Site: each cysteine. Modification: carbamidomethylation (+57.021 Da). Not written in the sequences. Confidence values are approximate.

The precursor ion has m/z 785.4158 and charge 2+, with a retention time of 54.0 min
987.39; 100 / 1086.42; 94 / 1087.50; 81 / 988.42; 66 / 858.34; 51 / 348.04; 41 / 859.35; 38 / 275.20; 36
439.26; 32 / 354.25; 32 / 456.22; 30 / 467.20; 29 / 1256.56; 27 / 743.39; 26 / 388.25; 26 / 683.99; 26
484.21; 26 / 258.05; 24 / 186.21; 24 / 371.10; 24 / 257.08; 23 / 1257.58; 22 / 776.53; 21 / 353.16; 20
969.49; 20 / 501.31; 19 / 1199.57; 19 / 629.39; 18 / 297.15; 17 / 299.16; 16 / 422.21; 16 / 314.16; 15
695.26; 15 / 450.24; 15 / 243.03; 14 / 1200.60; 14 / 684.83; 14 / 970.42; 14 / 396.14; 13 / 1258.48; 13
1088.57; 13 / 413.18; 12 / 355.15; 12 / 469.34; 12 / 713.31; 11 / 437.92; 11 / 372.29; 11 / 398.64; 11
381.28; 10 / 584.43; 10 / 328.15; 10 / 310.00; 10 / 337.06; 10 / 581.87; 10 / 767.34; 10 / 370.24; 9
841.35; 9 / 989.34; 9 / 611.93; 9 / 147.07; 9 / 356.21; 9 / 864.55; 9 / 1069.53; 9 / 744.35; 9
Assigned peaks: {"y1": 147.07, "y2": 275.20, "y3": 388.25, "y4": 501.31, "y5": 629.39, "y6": 743.39, "y7": 858.34, "y8": 987.39, "y9": 1086.42, "y10": 1199.57, "y11": 1256.56, "b2": 186.21, "b3": 314.16, "b4": 371.10, "b5": 484.21, "b10": 1069.53, "y2-H2O": 257.08, "y2-NH3": 258.05, "y3-H2O": 370.24, "y7-NH3": 841.35, "y8-H2O": 969.49, "b3-NH3": 297.15, "b4-H2O": 353.16, "b5-NH3": 467.20, "b7-NH3": 695.26, "a5": 456.22, "parent-H2O(2+)": 776.53, "y6+i": 744.35, "y8-H2O+i": 970.42, "y8+i": 988.42, "y9+i": 1087.50, "y10+i": 1200.60, "y11+i": 1257.58}
Peptide call: ANQGLVEDNQLIQK
Confidence: secure
Mods: none
Mass error: +0.8 ppm
Explained intensity: 67%
Protein match: PRC-barrel domain-containing protein (HMPREF0389_00412, D6GS56)
Residues: 334-347
Neutral mass: 1568.817 Da
Order taken from the database: A1-N2

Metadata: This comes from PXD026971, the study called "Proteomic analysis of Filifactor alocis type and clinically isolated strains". Species of origin: Filifactor alocis. Conditions of this sample: material: cells; medium: fastidious anaerobe agar; time: 3 days; extract: tryptic digest (PreOmics iST). The sample was digested using trypsin. Instrument used: Orbitrap Fusion. Fragmentation used: HCD. Fragment tolerance: 0.5 m/z.